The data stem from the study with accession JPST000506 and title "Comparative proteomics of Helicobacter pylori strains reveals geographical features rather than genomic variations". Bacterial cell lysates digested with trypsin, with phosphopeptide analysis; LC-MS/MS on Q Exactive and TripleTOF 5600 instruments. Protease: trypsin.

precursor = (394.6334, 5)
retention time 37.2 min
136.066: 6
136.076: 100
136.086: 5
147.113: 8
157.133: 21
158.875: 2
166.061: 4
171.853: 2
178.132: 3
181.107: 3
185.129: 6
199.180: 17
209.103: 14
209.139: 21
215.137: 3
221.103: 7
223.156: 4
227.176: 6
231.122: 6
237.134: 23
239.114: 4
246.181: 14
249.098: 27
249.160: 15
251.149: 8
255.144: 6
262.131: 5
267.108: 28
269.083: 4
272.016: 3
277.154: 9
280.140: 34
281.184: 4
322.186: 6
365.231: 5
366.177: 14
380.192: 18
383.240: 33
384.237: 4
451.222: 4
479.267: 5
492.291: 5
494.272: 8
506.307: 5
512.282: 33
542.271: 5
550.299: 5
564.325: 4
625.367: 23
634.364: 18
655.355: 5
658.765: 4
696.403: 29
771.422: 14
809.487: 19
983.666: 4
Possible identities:
* LAAHLIQHYLLALEHVK: 60%
* LAAHLIQHYLLAIEHVK: 40%
I/L variants: identical fragment masses.
Labelled peaks for the first candidate: 136.076 is Y immonium, 147.113 is y1, 157.133 is a2, 181.107 is int. AH-CO, 185.129 is b2, 199.180 is int. LI-CO, 209.103 is int. AH, 209.139 is int. HV-CO, 223.156 is int. HL-CO, 227.176 is int. LI, 237.134 is int. HV, 239.114 is int. EH-CO, 246.181 is y2, 249.098 is int. EH-H2O, 249.160 is int. YL-CO, 251.149 is int. HL, 267.108 is int. EH, 277.154 is int. YL, 280.140 is int. AAH, 322.186 is int. AHL, 365.231 is y3-H2O, 366.177 is int. EHV, 380.192 is int. LEH, 383.240 is y3, 492.291 is int. HLIQ, 494.272 is y4-H2O, 506.307 is b5, 512.282 is y4, 542.271 is int. IQHY, 625.367 is y5, 696.403 is y6, 809.487 is y7